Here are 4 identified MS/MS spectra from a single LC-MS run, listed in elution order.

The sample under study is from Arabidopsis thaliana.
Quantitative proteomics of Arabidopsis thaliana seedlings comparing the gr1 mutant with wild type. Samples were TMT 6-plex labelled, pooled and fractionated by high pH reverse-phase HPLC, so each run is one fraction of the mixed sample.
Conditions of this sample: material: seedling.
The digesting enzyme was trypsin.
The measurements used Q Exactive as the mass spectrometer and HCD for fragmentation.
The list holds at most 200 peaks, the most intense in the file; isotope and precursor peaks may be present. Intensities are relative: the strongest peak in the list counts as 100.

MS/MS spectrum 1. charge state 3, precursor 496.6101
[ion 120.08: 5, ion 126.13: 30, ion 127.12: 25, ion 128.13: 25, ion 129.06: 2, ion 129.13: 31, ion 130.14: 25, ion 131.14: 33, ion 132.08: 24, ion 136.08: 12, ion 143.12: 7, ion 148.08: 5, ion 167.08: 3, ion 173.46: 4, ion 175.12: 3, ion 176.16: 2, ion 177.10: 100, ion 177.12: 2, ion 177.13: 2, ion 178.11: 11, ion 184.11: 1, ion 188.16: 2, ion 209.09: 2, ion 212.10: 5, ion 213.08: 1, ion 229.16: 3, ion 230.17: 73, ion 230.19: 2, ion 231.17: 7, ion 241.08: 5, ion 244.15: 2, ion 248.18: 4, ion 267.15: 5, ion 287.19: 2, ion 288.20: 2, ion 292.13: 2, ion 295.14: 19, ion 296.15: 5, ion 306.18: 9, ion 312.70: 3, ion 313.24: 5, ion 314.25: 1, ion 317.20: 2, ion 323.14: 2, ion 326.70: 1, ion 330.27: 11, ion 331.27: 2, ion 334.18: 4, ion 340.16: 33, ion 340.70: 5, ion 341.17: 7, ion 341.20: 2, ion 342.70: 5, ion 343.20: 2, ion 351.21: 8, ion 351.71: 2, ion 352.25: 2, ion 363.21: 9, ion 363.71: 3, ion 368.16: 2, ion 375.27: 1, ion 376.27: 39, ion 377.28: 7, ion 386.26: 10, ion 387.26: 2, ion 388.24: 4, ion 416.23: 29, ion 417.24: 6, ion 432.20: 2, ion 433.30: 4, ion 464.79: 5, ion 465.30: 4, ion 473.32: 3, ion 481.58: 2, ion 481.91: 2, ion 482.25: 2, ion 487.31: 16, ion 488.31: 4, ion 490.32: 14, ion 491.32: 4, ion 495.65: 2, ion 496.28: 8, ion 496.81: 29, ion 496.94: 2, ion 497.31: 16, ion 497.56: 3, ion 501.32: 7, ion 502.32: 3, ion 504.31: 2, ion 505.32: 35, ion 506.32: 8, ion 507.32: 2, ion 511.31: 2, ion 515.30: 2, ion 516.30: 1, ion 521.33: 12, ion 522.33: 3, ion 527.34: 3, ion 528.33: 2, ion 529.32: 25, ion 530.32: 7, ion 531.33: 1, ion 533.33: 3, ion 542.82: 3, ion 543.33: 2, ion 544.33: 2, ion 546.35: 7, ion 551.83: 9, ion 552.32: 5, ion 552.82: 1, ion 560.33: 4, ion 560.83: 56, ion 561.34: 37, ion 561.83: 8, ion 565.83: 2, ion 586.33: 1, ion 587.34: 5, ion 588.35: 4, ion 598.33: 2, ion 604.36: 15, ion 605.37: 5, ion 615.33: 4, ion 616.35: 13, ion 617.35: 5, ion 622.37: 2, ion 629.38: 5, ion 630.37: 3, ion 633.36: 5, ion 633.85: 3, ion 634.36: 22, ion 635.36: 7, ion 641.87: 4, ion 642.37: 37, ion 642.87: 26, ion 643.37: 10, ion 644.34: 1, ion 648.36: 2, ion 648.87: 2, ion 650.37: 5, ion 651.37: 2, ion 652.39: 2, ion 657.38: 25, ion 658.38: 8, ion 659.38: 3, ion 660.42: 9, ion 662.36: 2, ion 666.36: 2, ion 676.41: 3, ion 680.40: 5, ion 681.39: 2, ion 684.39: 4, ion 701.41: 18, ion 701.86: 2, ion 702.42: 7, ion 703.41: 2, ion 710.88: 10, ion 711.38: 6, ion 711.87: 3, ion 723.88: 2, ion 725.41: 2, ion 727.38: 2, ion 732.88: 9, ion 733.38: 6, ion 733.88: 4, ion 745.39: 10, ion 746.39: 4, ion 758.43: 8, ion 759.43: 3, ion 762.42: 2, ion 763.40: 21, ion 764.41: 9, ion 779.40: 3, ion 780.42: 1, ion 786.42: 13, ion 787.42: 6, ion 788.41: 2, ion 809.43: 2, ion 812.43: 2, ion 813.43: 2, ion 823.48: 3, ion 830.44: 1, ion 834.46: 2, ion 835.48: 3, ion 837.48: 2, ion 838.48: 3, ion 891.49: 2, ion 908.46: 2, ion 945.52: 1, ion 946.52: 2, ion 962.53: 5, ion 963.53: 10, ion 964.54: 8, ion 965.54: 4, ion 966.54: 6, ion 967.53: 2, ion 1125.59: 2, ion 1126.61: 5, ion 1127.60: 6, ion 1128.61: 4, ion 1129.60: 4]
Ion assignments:
ion	m/z
y(1) +K[+229.1629]	376.27
y(2) +N	490.32
y(3) +N	604.36
y(4) +P	701.41
y(4)^2	351.21
b(1) +[+229.1629]-G	287.19
b(2) +E	416.23
b(3) +I	529.32
b(4) +Q	657.38
b(5) +E	786.42
y(3)-NH3	587.34
y(4)-NH3	684.39
y(4)-NH3^2	342.70
b(3)-H2O	511.31
a(2)	388.24
a(3)	501.32
a(4)	629.38
a(5)	758.43
whole tag	230.17
reporter ion	126.13
reporter ion	127.12
reporter ion	128.13
reporter ion	129.13
reporter ion	130.14
reporter ion	131.14
whole tag isotope	231.17
y(4)-NH3^2 isotope	343.20
y(4)^2 isotope	351.71
y(1) isotope	377.28
b(2) isotope	417.24
y(2) isotope	491.32
b(3) isotope	530.32
b(3) 2nd isotope	531.33
y(3) isotope	605.37
b(4) isotope	658.38
b(4) 2nd isotope	659.38
y(4) isotope	702.42
a(5) isotope	759.43
b(5) isotope	787.42
Candidate peptides:
1. [+229.1629]-GEIQEPNNK[+229.1629] with an M+1 precursor	0.90
Chemical formula: C58[13C]8H109N15[15N]2O21; Intensity explained: 34%; Precursor neutral mass: 1486.808 Da (M+1 peak); Residues the ladder does not order: none

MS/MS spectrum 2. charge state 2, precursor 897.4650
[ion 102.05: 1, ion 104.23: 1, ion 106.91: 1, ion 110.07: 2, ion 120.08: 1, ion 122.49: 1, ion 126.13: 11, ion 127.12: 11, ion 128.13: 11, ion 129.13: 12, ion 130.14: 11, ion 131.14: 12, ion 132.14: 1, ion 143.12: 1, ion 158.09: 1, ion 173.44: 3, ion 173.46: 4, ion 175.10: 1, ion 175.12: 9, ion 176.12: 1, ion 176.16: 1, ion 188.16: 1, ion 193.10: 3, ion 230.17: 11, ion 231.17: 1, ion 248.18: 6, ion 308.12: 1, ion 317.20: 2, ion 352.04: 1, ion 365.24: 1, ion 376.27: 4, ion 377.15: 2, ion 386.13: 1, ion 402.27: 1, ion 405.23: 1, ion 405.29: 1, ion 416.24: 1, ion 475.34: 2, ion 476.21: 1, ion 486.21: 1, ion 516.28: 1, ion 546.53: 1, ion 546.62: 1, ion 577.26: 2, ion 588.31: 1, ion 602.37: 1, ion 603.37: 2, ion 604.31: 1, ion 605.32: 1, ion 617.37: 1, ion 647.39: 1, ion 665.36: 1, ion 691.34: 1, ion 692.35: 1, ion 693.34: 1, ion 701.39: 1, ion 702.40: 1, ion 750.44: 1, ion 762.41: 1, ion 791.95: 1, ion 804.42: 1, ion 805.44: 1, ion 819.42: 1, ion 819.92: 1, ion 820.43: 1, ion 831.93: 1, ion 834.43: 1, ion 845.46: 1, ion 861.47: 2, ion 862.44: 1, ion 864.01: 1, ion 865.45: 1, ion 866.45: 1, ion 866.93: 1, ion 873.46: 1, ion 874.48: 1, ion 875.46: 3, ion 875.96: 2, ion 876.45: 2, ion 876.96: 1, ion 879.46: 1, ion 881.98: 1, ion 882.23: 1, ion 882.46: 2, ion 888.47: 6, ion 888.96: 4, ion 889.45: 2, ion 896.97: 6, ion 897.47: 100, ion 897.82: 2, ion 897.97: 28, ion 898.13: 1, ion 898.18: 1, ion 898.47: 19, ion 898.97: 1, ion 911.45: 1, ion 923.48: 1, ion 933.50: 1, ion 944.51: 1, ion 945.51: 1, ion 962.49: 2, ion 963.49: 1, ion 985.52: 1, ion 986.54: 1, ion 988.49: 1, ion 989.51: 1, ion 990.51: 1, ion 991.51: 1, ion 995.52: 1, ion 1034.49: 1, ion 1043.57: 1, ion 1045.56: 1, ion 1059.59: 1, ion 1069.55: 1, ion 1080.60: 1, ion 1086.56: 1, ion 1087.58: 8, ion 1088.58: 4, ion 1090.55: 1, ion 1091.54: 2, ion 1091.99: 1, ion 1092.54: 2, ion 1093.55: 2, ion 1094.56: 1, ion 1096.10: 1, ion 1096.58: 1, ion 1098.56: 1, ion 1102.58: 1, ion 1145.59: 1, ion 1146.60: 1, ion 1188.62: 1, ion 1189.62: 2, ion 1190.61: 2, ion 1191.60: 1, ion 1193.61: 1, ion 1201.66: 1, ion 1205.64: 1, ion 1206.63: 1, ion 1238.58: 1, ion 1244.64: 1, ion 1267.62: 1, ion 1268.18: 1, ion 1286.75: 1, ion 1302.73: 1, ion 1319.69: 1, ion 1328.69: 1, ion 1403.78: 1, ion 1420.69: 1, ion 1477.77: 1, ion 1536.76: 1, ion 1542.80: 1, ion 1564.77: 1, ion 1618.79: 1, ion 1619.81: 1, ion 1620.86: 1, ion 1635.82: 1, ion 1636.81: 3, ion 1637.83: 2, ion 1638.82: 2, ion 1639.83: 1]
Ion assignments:
ion	m/z
y(1) +R	175.12
y(5)	588.31
y(6) +L	701.39
y(9) +GTE	988.49
y(11) +SL	1188.62
b(1) +[+229.1629]-S	317.20
b(4) +GTE	604.31
b(5) +S	691.34
b(6) +L	804.42
b(7) +G	861.47
b(8) +T	962.49
b(9) +E	1091.54
y(1)-NH3	158.09
b(8)-H2O	944.51
Imm-E	102.05
whole tag	230.17
reporter ion	126.13
reporter ion	127.12
reporter ion	128.13
reporter ion	129.13
reporter ion	130.14
reporter ion	131.14
reporter ion isotope	132.14
y(1) isotope	176.12
whole tag isotope	231.17
b(4) isotope	605.32
b(5) isotope	692.35
y(6) isotope	702.40
b(8)-H2O isotope	945.51
b(8) isotope	963.49
b(9) isotope	1092.54
b(9) 2nd isotope	1093.55
b(9) 3rd isotope	1094.56
y(11) isotope	1189.62
y(11) 2nd isotope	1190.61
Candidate peptides:
1. [+229.1629]-SGTESLGTELQGIDR with an M+2 precursor	0.85
2. other	0.15
Chemical formula: C71[13C]4H127N20[15N]O29; Intensity explained: 28%; Protein match: Vacuolar protein sorting-associated protein 25 (VPS25, Q8VZC9); Precursor neutral mass: 1792.915 Da (M+2 peak); Residues the ladder does not order: G2-E4, Q11-D14

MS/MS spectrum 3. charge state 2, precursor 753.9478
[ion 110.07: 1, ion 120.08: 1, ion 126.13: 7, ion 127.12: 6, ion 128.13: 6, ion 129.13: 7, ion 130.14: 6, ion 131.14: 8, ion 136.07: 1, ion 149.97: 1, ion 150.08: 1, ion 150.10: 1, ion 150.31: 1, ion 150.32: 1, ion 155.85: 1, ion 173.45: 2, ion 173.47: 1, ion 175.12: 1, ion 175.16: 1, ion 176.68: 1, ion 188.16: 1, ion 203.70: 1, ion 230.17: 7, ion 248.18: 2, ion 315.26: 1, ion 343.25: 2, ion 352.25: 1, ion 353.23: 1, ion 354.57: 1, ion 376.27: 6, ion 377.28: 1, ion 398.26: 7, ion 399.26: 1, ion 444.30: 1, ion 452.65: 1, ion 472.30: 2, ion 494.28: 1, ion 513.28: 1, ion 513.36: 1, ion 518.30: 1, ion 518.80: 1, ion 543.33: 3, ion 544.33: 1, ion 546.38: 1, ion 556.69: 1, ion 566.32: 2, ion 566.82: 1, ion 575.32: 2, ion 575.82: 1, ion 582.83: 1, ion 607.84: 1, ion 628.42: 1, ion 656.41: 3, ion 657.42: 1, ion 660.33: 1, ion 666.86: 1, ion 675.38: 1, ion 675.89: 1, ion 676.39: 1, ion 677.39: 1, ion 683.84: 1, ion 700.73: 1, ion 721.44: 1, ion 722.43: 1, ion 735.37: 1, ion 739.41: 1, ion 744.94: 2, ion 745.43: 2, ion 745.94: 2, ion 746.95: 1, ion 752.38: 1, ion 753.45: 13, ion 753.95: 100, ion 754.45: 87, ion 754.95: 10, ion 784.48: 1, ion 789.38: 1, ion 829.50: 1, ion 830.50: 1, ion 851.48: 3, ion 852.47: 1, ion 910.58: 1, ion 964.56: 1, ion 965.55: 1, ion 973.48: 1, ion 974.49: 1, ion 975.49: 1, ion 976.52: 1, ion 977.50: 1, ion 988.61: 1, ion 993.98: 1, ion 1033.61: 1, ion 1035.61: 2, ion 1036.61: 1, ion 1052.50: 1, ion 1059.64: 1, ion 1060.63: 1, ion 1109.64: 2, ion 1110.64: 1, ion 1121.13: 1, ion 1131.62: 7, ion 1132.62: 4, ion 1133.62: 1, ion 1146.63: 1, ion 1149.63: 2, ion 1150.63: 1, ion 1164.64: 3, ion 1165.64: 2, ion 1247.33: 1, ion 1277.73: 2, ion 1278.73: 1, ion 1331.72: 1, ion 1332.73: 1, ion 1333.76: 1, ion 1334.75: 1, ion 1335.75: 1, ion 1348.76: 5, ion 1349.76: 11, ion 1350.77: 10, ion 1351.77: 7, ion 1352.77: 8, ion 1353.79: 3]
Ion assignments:
ion	m/z
y(1) +K[+229.1629]	376.27
y(2) +D[+21.9819]	513.28
y(5) +PQI	851.48
y(6) +I	964.56
y(7) +A	1035.61
y(7)^2	518.30
y(8) +E	1164.64
y(8)^2	582.83
b(1) +[+229.1629]-I	343.25
b(2) +E	472.30
b(3) +A	543.33
b(4) +I	656.41
b(8)	1131.62
y(8)-H2O	1146.63
a(1)	315.26
a(2)	444.30
a(4)	628.42
p-H2O^2	744.94
p^2	753.95
whole tag	230.17
reporter ion	126.13
reporter ion	127.12
reporter ion	128.13
reporter ion	129.13
reporter ion	130.14
reporter ion	131.14
y(1) isotope	377.28
y(7)^2 isotope	518.80
b(3) isotope	544.33
b(4) isotope	657.42
p^2 isotope	754.45
p^2 2nd isotope	754.95
y(7) isotope	1036.61
b(8) isotope	1132.62
b(8) 2nd isotope	1133.62
y(8) isotope	1165.64
Candidate peptides:
1. [+229.1629]-IEAIPQIDK[+229.1629] + a sodium ion in place of a proton (+21.982 Da) (site open)	0.90
Protein match: Glutathione S-transferase class-mu 26 kDa isozyme (P08515); Precursor neutral mass: 1505.881 Da

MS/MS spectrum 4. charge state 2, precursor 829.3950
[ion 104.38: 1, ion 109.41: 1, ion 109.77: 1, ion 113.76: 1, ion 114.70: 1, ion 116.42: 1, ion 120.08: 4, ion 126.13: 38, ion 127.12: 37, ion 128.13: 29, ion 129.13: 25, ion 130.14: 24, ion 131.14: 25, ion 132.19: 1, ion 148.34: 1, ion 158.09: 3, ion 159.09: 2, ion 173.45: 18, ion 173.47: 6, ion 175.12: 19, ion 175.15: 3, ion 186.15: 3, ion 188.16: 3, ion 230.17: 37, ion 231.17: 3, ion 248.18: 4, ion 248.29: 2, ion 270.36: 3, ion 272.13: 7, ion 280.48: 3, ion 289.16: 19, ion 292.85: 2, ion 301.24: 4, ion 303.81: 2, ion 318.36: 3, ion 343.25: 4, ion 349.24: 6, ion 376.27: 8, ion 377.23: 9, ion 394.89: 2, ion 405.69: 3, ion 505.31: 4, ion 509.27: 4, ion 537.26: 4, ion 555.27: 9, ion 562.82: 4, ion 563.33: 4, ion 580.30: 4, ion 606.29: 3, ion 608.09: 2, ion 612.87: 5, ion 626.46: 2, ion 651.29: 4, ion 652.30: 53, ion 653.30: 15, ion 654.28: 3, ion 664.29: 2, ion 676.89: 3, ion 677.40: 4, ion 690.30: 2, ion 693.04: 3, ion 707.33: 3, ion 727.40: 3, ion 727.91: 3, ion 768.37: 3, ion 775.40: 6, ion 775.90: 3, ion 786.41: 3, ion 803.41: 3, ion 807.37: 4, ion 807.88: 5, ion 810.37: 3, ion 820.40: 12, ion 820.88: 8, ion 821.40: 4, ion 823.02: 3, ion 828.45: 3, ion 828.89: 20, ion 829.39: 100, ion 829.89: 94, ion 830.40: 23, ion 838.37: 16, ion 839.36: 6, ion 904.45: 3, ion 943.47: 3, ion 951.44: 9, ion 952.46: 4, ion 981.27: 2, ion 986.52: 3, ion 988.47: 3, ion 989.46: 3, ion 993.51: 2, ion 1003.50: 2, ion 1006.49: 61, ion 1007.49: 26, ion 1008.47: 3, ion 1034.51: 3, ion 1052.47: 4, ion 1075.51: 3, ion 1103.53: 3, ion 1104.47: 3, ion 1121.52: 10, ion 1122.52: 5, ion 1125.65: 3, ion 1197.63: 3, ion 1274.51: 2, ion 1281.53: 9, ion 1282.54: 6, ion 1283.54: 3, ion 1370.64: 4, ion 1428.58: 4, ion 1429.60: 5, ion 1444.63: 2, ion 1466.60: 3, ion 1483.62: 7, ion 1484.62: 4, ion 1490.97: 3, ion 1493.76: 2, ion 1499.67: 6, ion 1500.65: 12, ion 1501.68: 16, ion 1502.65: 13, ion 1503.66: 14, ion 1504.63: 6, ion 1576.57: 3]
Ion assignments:
ion	m/z
y(1) +R	175.12
y(2) +N	289.16
y(5) +STE	606.29
y(6) +T	707.33
y(7) +I	820.40
y(8) +W	1006.49
y(9) +N[+0.9840]	1121.52
y(10) +C[+57.0215]	1281.53
b(1) +[+229.1629]-F	377.23
b(2) +C[+57.0215]	537.26
b(3) +N[+0.9840]	652.30
b(4) +W	838.37
b(5) +I	951.44
y(1)-NH3	158.09
y(2)-NH3	272.13
y(6)-NH3	690.30
y(8)-H2O	988.47
y(8)-NH3	989.46
y(9)-H2O	1103.53
y(9)-NH3	1104.47
b(6)-H2O	1034.51
a(1)	349.24
a(2)	509.27
p-NH3^2	820.88
Imm-F	120.08
Imm-W	159.09
whole tag	230.17
reporter ion	126.13
reporter ion	127.12
reporter ion	128.13
reporter ion	129.13
reporter ion	130.14
reporter ion	131.14
whole tag isotope	231.17
b(3) isotope	653.30
y(7) isotope	821.40
y(8) isotope	1007.49
y(9) isotope	1122.52
y(10) isotope	1282.54
y(10) 2nd isotope	1283.54
Candidate peptides:
1. [+229.1629]-FC[+57.0215]N[+0.9840]WITSTENR	0.99
Chemical formula: C69[13C]4H109N18[15N]O23S; Error: -0.9 ppm; Intensity explained: 50%; Protein match: Photosystem II protein D1 (psbA, P83755); Precursor neutral mass: 1656.775 Da; Residues the ladder does not order: S7-E9